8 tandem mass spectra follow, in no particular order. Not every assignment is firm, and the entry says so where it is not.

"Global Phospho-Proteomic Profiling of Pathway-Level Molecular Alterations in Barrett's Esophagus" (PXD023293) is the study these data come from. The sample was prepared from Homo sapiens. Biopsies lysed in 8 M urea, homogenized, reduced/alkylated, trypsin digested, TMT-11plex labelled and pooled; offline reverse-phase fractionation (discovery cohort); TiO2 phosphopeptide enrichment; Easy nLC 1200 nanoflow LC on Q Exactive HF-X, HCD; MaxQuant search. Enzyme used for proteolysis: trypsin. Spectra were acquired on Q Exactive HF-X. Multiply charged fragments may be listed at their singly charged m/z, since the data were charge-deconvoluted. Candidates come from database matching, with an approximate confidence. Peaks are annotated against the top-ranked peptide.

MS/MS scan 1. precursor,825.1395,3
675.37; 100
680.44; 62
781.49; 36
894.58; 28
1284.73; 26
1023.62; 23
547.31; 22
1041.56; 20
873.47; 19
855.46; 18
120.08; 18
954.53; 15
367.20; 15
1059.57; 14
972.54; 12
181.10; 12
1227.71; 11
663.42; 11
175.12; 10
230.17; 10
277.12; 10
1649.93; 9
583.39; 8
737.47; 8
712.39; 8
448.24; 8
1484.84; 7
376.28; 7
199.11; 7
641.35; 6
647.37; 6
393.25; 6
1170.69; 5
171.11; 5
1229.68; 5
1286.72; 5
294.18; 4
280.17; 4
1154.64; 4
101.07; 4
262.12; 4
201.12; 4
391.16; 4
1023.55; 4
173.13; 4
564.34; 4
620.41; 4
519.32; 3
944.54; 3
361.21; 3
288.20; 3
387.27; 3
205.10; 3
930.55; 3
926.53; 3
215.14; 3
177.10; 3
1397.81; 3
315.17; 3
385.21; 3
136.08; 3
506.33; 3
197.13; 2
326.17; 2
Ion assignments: none made
Top candidate: no peptide assigned

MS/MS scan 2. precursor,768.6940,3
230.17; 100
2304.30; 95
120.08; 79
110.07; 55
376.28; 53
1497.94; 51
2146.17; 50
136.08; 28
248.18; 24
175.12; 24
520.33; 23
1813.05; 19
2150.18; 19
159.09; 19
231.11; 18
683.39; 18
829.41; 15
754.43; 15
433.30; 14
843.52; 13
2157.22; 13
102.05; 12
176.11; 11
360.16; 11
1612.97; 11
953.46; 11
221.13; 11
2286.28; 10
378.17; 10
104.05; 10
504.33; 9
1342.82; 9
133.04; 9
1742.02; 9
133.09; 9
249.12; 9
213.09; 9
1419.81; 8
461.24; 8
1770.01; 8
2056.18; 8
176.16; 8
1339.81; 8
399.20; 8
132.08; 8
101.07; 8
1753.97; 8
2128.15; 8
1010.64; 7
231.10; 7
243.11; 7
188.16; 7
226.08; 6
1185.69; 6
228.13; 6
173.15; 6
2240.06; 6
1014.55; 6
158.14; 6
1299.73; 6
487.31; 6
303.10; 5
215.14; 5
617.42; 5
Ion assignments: y1 +K[TMT6plex] at 376.28; y2 +G at 433.30; y3 +S at 520.33; y4 +Y at 683.39; y5 +A at 754.43; b2 +[Acetyl]-ME at 303.10; Imm-E at 102.05; Imm-M at 104.05; Imm-C(cam) at 133.04; Imm-Y at 136.08; tag ion at 230.17
Top candidate: [Acetyl]-MEGC[Carbamidomethyl]VSNLMVC[Carbamidomethyl]NLAYSGK[TMT6plex] - 90%

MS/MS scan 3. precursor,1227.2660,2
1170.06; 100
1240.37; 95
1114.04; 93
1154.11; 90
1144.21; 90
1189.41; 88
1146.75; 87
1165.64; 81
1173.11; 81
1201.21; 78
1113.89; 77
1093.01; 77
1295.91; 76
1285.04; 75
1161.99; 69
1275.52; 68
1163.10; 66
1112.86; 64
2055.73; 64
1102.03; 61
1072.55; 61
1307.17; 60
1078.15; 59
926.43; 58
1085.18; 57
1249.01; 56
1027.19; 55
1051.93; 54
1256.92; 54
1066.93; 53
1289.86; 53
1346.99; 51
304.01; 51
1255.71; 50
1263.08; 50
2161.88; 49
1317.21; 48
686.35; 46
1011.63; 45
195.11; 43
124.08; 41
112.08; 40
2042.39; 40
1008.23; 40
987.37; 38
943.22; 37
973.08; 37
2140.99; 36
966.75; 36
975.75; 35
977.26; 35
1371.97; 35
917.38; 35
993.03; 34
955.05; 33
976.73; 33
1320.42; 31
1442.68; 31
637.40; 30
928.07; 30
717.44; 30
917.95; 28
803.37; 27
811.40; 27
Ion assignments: none made
Top candidate: no reliable match

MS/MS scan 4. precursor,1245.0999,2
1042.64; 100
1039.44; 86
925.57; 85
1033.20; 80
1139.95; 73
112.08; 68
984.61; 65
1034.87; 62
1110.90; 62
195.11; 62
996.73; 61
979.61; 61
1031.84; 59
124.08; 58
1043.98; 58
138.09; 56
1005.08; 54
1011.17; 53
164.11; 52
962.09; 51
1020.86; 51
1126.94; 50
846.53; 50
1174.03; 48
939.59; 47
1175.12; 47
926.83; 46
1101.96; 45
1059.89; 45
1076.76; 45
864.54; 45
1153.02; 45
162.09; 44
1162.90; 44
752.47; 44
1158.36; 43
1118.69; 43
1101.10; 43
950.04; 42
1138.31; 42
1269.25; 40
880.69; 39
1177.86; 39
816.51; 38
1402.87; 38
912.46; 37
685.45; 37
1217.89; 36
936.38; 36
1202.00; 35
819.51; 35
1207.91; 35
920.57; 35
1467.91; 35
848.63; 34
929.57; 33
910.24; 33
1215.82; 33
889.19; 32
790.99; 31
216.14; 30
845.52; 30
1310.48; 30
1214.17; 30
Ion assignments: none made
Top candidate: not identified

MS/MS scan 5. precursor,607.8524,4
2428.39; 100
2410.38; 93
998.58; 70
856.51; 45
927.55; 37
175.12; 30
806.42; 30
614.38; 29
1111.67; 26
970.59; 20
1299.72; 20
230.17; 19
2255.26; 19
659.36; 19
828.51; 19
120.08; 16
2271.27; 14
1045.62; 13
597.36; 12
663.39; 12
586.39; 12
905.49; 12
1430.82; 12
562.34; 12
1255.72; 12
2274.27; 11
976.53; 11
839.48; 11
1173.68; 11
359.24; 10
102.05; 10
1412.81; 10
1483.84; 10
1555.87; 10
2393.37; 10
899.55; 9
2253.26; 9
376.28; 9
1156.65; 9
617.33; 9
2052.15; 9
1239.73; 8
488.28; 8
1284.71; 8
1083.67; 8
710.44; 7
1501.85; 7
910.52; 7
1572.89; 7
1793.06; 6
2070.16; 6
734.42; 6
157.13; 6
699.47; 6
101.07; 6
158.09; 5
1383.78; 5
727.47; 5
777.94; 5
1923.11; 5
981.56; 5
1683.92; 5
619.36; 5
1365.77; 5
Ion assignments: none made
Top candidate: not identified

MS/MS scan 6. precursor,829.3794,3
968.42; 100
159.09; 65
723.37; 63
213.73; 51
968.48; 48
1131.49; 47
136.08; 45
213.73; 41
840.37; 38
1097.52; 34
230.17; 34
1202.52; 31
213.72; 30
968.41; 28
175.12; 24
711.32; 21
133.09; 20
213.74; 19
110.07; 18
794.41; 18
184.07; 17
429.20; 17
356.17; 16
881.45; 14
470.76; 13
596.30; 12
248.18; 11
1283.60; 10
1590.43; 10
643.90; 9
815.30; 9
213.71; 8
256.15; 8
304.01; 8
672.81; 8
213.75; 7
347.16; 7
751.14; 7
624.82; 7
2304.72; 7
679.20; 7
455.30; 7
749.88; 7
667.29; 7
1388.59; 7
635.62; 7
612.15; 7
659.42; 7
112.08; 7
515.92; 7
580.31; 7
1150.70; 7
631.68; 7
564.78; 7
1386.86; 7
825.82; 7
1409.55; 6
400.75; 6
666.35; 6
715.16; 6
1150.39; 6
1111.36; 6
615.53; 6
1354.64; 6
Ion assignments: none made
Top candidate: no confident match

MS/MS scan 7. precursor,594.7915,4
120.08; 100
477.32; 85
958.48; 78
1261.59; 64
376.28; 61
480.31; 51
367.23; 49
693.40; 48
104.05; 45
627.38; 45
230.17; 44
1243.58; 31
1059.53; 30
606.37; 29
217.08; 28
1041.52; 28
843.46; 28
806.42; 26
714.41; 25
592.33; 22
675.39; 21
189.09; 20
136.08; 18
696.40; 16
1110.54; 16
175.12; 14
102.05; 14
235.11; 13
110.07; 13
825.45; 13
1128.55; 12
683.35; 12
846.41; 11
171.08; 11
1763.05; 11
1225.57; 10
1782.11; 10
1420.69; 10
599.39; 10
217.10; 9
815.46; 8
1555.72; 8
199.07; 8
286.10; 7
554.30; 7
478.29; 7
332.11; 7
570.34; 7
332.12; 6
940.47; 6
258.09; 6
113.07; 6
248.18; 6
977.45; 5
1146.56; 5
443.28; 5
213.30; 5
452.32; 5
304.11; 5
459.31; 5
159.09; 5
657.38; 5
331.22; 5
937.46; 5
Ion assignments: y1 +K[TMT6plex] at 376.28; y2 +T at 477.32; y3 +E at 606.37; y4 +S at 693.40; b1 +[TMT6plex]-H at 367.23; b2 +I at 480.31; b3 +F at 627.38; b4 +S at 714.41; b5 +E at 843.46; b6 +D at 958.48; b7 +T at 1059.53; b8 +S at 1146.56; b9 +D at 1261.59; y2-H2O at 459.31; y4-H2O at 675.39; y5-H2O at 806.42; b4-H2O at 696.40; b5-H2O at 825.45; b6-H2O at 940.47; b7-H2O at 1041.52; b8-H2O at 1128.55; b9-H2O at 1243.58; a2 at 452.32; a3 at 599.39; a5 at 815.46; TS-H2O internal at 171.08; TS internal at 189.09; SE-H2O internal at 199.07; SE internal at 217.08; FS-H2O internal at 217.10; FS internal at 235.11; DTS-H2O internal at 286.10; DTS internal at 304.11; SED internal at 332.11; Imm-E at 102.05; Imm-M at 104.05; Imm-H at 110.07; Imm-F at 120.08; tag ion at 230.17
Top candidate: [TMT6plex]-HIFSEDTSDFSGMSETK[TMT6plex] - 99%

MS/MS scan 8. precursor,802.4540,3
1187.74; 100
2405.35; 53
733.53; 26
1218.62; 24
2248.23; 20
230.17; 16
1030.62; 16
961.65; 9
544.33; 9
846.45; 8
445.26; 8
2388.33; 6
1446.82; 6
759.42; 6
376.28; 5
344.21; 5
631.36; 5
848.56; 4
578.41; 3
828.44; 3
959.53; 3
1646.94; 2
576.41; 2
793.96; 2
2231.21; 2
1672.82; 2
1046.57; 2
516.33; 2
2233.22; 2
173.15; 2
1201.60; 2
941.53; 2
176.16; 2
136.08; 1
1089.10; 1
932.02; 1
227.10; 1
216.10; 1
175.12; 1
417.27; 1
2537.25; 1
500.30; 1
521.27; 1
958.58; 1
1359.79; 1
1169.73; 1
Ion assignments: y1 +K[TMT6plex] at 376.28; y2 +K[TMT6plex] at 733.53; y3 +D at 848.56; y4 +I at 961.65; y6 +PE at 1187.74; y8 +GD at 1359.79; y9 +S at 1446.82; y11 +SI at 1646.94; b1 +[TMT6plex]-N at 344.21; b2 +T at 445.26; b3 +V at 544.33; b4 +S at 631.36; b5 +Q at 759.42; b6 +S at 846.45; b7 +I at 959.53; b8 +S at 1046.57; b10 +GD at 1218.62; b14 at 1672.82; y6-H2O at 1169.73; b6-H2O at 828.44; b7-H2O at 941.53; b10-NH3 at 1201.60; a2 at 417.27; a3 at 516.33; parent at 2405.35; SQ internal at 216.10; PE internal at 227.10; tag ion at 230.17
Top candidate: [TMT6plex]-NTVSQSISGDPEIDK[TMT6plex]K[TMT6plex] - 99%